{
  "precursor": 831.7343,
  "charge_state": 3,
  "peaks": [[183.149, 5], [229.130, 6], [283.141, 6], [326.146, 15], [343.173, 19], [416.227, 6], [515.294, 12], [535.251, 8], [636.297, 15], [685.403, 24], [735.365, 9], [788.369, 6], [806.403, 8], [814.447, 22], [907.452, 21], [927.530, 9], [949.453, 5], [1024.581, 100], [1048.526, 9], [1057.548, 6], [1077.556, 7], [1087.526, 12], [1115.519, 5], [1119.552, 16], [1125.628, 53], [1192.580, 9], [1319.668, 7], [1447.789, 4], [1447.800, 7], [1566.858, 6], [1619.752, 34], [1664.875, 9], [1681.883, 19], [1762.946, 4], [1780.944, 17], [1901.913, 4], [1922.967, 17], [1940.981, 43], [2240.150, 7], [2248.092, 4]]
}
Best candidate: VTETYPANPNGSANGITAVTSESGR
Assignment confidence: 90%
Runners-up: n/a
Formula: C103H165N31O41 | Calculated monoisotopic mass: 2492.1779 Da | Precursor mass error: +1.3 ppm | Share of listed intensity explained: 11% | Backbone bonds with an ion: 6 of 24 | Protein: Phosphoribosylformylglycinamidine synthase (purL, A0A330GIM3) | Organism: Enterobacter cloacae | Residues whose order the peaks leave open: V1-N14, G15-I16, S21-R25
Ions assigned: 535.251 y5 | 636.297 y6 | 735.365 y7 | 806.403 y8 | 907.452 y9 | 1077.556 y11

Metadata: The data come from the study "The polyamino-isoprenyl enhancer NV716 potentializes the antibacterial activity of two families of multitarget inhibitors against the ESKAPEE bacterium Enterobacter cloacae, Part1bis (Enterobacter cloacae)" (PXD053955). This one is from Enterobacter cloacae. The sample: strain: ATCC 23355; material: cell lysate; extract: streptavidin enrichment of click-labelled proteins. The proteins underwent trypsin digestion. The mass spectrometer used for acquisition was Q Exactive Plus. Multiply charged fragments may be listed at their singly charged m/z, since the data were charge-deconvoluted.